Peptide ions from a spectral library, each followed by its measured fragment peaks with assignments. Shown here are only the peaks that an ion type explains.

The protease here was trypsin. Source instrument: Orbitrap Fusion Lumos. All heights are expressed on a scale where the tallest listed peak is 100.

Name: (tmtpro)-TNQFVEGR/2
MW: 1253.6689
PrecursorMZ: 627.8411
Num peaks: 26
215.1139 15 y2-NH3
232.1400 100 y2
304.1613 8 y5 2+
305.2142 13 intact tag
344.1562 15 y3-NH3
361.1826 12 y3
390.1768 9 NQF internal
406.2616 23 b1
443.2226 6 y4-NH3
460.2501 14 y4
489.2456 6 NQFV internal
520.3049 17 b2
590.2927 5 y5-NH3
607.3194 22 y5
618.8370 25 precursor-H2O 2+
619.3279 28 precursor-NH3 2+
620.3676 9 a3
648.3626 88 b3
717.3607 4 y6-H2O
735.3778 18 y6
767.4382 19 a4
778.4050 7 b4-NH3
795.4318 69 b4
832.3985 10 y7-NH3
849.4189 23 y7
894.4995 39 b5
Probability: 99%

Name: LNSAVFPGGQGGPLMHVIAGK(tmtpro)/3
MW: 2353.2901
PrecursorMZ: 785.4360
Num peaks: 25
211.1061 7 b2-NH3
228.1338 19 b2
258.1440 10 SAV internal
273.1191 20 NSA internal
297.1553 30 b3-H2O
305.2137 14 intact tag
315.1654 17 b3
340.1609 10 PGGQ internal
368.1921 22 b4-H2O
369.1750 8 b4-NH3
372.1878 20 NSAV internal
386.2040 12 b4
451.3179 27 y1
508.3412 31 y2
579.3775 57 y3
635.3854 9 y9 2+
692.4632 56 y4
791.5281 31 y5
813.4570 9 y14 2+
813.9576 16 y14 2+ iso1
853.4727 11 y15-NH3 2+
861.9833 100 y15 2+
928.5908 27 y6
935.5164 32 y16 2+
1059.6322 10 y7
Probability: 99%

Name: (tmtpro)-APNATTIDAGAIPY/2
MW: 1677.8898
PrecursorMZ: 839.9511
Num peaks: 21
244.0929 6 DAG internal
279.1332 100 y2
330.1656 11 TID internal
348.2566 5 a1
376.2510 44 b1
587.3475 17 b3
630.3879 3 a4
658.3835 27 b4
741.4232 9 b5-H2O
759.4305 27 b5
842.4706 25 b6-H2O
860.4776 27 b6
945.5685 3 a7
955.5492 4 b7-H2O
973.5628 6 b7
974.5693 7 b7 iso1
1088.5920 8 b8
1089.5950 11 b8 iso1
1159.6306 4 b9
1216.6488 6 b10
1287.6879 10 b11
Probability: 99%

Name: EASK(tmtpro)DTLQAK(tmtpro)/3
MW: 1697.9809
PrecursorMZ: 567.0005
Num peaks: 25
201.0869 5 b2
217.0819 7 DT internal
242.1483 4 LQ internal
270.1074 9 b3-H2O
305.2135 34 intact tag
409.2234 4 b5-H2O 2+
451.3201 61 y1
459.7448 21 b6-H2O 2+
502.3286 9 SK(tmtpro)-H2O internal
520.3423 13 SK(tmtpro) internal
522.3566 100 y2
548.3345 11 K(tmtpro)D internal
632.4015 14 y3-H2O
633.3891 45 y3-NH3
635.3680 18 SK(tmtpro)D internal
650.4155 48 y3
702.4095 11 b4-H2O
706.4054 7 ASK(tmtpro)D internal
736.4169 8 SK(tmtpro)DT internal
763.4993 15 y4
817.4341 15 b5-H2O
835.4482 15 b5
864.5463 6 y5
918.4853 11 b6-H2O
936.4943 7 b6
Probability: 99%